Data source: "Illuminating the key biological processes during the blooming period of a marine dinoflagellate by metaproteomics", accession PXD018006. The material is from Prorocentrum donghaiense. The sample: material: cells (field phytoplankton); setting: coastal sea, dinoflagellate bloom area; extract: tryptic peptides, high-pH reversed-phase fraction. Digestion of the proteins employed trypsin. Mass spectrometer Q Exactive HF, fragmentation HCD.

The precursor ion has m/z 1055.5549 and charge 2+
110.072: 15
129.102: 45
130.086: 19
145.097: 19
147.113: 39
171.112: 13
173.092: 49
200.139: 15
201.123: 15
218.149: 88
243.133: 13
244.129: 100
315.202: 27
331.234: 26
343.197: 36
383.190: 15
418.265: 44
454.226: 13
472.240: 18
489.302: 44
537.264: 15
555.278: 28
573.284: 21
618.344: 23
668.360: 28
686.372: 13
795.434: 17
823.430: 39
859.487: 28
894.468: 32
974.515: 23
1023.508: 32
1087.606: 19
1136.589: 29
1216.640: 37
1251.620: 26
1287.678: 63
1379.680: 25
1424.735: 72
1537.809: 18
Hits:
  TAAVETLHAEIDELQASIAK, almost certain
Modifications: none
Theoretical neutral mass: 2109.0954 Da
Precursor error: -0.1 ppm
Bonds covered: 16 of 19
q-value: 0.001
Protein match: Uncharacterized protein (PCOR1329_LOCUS75425, A0ABN9XG93)
Protein positions: 330-349
Measured neutral mass: 2109.095 Da
Peak assignments: immonium H at 110.07; y1-H2O at 129.10; y1-NH3 at 130.09; a2 at 145.10; y1 at 147.11; internal AV at 171.11; b2 at 173.09; y2-H2O at 200.14; y2-NH3 at 201.12; y2 at 218.15; internal EI at 243.13; b3 at 244.13; a4 at 315.20; y3 at 331.23; b4 at 343.20; y4 at 418.27; b5-H2O at 454.23; b5 at 472.24; y5 at 489.30; b6-H2O at 555.28; b6 at 573.28; b7-H2O at 668.36; b7 at 686.37; a8 at 795.43; b8 at 823.43; y8 at 859.49; b9 at 894.47; y9 at 974.52; b10 at 1023.51; y10 at 1087.61; b11 at 1136.59; y11 at 1216.64; b12 at 1251.62; y12 at 1287.68; y13 at 1424.74; y14 at 1537.81